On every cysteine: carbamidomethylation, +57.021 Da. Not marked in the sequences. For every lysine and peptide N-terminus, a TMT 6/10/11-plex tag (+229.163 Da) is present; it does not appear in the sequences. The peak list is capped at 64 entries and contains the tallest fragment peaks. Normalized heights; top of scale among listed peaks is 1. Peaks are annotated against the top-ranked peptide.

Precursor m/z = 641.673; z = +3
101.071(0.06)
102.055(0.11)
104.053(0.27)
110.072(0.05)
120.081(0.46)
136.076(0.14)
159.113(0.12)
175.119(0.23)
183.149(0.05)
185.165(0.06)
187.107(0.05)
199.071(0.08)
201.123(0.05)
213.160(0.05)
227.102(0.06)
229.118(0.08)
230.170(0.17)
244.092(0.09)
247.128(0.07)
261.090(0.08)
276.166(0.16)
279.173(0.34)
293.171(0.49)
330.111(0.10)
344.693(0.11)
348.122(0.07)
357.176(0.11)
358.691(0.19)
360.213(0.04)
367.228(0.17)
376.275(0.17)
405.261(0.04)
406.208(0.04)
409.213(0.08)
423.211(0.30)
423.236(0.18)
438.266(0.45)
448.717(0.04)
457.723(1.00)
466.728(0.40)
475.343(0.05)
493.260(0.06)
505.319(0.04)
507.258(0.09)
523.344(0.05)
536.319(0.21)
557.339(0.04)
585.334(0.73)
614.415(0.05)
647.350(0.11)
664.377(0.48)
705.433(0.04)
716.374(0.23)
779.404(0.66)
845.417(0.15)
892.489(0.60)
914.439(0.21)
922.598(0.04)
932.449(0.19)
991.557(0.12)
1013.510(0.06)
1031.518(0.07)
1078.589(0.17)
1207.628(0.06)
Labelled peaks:
101.071,imm(Q)
102.055,imm(E)
104.053,imm(M)
110.072,imm(H)
120.081,imm(F)
159.113,int SV-28
175.119,y1
185.165,int VL-28
187.107,int SV
201.123,int LD-28
213.160,int VL
229.118,int LD
230.170,tag ion
244.092,int DQ
261.090,int ME
276.166,y2
293.171,b3^2
330.111,int MES-18
348.122,int MES
357.176,int LDQ
358.691,b4^2
367.228,b1
406.208,y3-17
423.211,b5^2
423.236,y3
438.266,b2
457.723,b6-18^2
466.728,b6^2
507.258,b7-18^2
536.319,y4
557.339,a3
585.334,b3
647.350,y5-17
664.377,y5
716.374,b4
779.404,y6
845.417,b5
892.489,y7
914.439,b6-18
932.449,b6
991.557,y8
1013.510,b7-18
1031.518,b7
1078.589,y9
1207.628,y10
Top candidate: HAFMESVLDQLFTR
Estimated probability: 99%
Theoretical neutral mass: 1921.9923 Da | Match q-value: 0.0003 | Species: Oceanidesulfovibrio marinus | Observed mass: 1921.997 Da | Order taken from the database: none

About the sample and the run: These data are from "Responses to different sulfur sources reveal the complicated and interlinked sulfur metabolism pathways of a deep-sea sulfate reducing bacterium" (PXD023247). The sample comes from Oceanidesulfovibrio marinus. Recorded for this sample: run type: fraction series; strain: CS1; material: cells. The sample was digested using trypsin. The mass spectrometer used was Q Exactive Plus, with HCD as the fragmentation method.